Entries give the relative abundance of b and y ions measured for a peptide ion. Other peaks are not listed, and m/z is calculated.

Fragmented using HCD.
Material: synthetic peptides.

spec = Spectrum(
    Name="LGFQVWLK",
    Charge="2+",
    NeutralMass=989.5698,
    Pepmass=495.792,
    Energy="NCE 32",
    mzs=np.array([147.113, 171.113, 260.197, 446.276, 545.345, 673.403, 820.472, 877.493]),
    intensities=np.array([50, 24, 19, 41, 48, 24, 37, 100]),
    ann=["y1", "b2", "y2", "y3", "y4", "y5", "y6", "y7"]
)

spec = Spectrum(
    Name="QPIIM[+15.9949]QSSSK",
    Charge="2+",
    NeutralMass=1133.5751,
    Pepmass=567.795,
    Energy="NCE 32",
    mzs=np.array([147.113, 226.119, 234.145, 321.177, 339.203, 342.155, 398.697, 408.209, 455.239, 503.766, 536.267, 599.322, 683.303, 796.387, 909.471, 988.477, 1006.524]),
    intensities=np.array([15, 2, 17, 15, 3, 4, 27, 26, 7, 10, 35, 2, 100, 50, 29, 3, 2]),
    ann=["y1", "b2", "y2", "y3", "b3", "y6(2+)", "y7(2+)", "y4", "y8(2+)", "y9(2+)", "y5", "b5", "y6", "y7", "y8", "b9", "y9"]
)

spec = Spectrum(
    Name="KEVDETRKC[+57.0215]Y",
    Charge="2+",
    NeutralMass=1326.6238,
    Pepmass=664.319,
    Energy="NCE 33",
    mzs=np.array([258.145, 342.112, 357.213, 470.207, 472.240, 486.216, 535.750, 573.782, 600.272, 727.356, 856.398, 858.432, 971.425, 986.527, 1070.494, 1199.536]),
    intensities=np.array([15, 15, 15, 5, 13, 6, 25, 10, 22, 29, 50, 9, 75, 7, 100, 57]),
    ann=["b2", "y2", "b3", "y3", "b4", "y7(2+)", "y8(2+)", "b9(2+)", "y9(2+)", "y5", "y6", "b7", "y7", "b8", "y8", "y9"]
)

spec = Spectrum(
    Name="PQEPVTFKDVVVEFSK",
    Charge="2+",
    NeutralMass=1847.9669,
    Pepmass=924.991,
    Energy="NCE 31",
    mzs=np.array([147.113, 226.119, 234.145, 355.161, 381.213, 452.214, 510.256, 521.764, 551.282, 571.298, 609.324, 620.832, 649.853, 652.330, 670.366, 699.387, 708.393, 734.888, 747.914, 799.398, 807.461, 812.435, 876.464, 922.488, 927.493, 1042.520, 1050.583, 1141.589, 1197.651, 1240.657, 1298.699, 1339.726, 1397.767, 1468.768, 1494.820, 1623.863]),
    intensities=np.array([17, 100, 29, 92, 25, 7, 21, 3, 12, 4, 17, 2, 3, 6, 8, 2, 11, 2, 25, 12, 10, 12, 2, 12, 3, 4, 13, 7, 12, 6, 18, 3, 4, 3, 40, 8]),
    ann=["y1", "b2", "y2", "b3", "y3", "b4", "y4", "b9(2+)", "b5", "b10(2+)", "y5", "b11(2+)", "y11(2+)", "b6", "b12(2+)", "y12(2+)", "y6", "b13(2+)", "y13(2+)", "b7", "y7", "y14(2+)", "y15(2+)", "y8", "b8", "b9", "y9", "b10", "y10", "b11", "y11", "b12", "y12", "b13", "y13", "y14"]
)

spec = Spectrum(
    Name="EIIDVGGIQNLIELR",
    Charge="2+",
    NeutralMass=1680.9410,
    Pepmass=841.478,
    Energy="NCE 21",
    mzs=np.array([175.119, 243.134, 288.203, 356.218, 417.246, 471.245, 530.330, 556.825, 570.313, 606.359, 627.335, 643.414, 663.872, 684.356, 720.414, 757.457, 776.956, 797.440, 885.515, 925.499, 998.599, 1039.542, 1055.621, 1112.642, 1152.626, 1211.711, 1265.710, 1326.738, 1394.753, 1439.822, 1507.837]),
    intensities=np.array([14, 23, 13, 11, 37, 32, 17, 2, 45, 7, 12, 5, 8, 9, 37, 14, 1, 15, 34, 5, 7, 2, 24, 100, 7, 13, 8, 19, 3, 4, 3]),
    ann=["y1", "b2", "y2", "b3", "y3", "b4", "y4", "y10(2+)", "b5", "y11(2+)", "b6", "y5", "y12(2+)", "b7", "y13(2+)", "y6", "y14(2+)", "b8", "y7", "b9", "y8", "b10", "y9", "y10", "b11", "y11", "b12", "y12", "b13", "y13", "b14"]
)

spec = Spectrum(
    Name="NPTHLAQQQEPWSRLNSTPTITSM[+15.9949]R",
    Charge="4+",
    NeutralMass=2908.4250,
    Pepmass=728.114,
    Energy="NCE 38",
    mzs=np.array([175.119, 212.103, 381.698, 409.186, 411.213, 445.728, 450.210, 510.234, 563.294, 574.278, 623.318, 634.331, 696.867, 724.366, 729.363, 762.389, 821.419, 834.423, 881.949, 890.448, 946.470, 1147.549]),
    intensities=np.array([100, 58, 26, 27, 33, 26, 49, 70, 69, 27, 48, 93, 33, 61, 19, 85, 92, 18, 78, 46, 17, 20]),
    ann=["y1", "b2", "b7(2+)", "y3", "y7(2+)", "b8(2+)", "b4", "y4", "b5", "b10(2+)", "y5", "b6", "y12(2+)", "y6", "b19(3+)", "b7", "y7", "b22(3+)", "y15(2+)", "b8", "y16(2+)", "b10"]
)

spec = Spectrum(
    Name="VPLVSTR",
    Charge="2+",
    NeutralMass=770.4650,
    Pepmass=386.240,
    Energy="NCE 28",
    mzs=np.array([175.119, 197.128, 231.637, 276.167, 288.179, 310.213, 336.706, 363.199, 409.281, 462.267, 575.351, 672.404]),
    intensities=np.array([2, 7, 1, 1, 1, 4, 100, 13, 1, 35, 29, 13]),
    ann=["y1", "b2", "y4(2+)", "y2", "y5(2+)", "b3", "y6(2+)", "y3", "b4", "y4", "y5", "y6"]
)

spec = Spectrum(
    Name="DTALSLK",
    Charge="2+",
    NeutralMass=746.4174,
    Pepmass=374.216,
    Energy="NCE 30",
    mzs=np.array([147.113, 217.082, 260.197, 288.119, 316.703, 347.229, 460.313, 531.350, 632.398]),
    intensities=np.array([27, 24, 17, 2, 3, 38, 47, 100, 6]),
    ann=["y1", "b2", "y2", "b3", "y6(2+)", "y3", "y4", "y5", "y6"]
)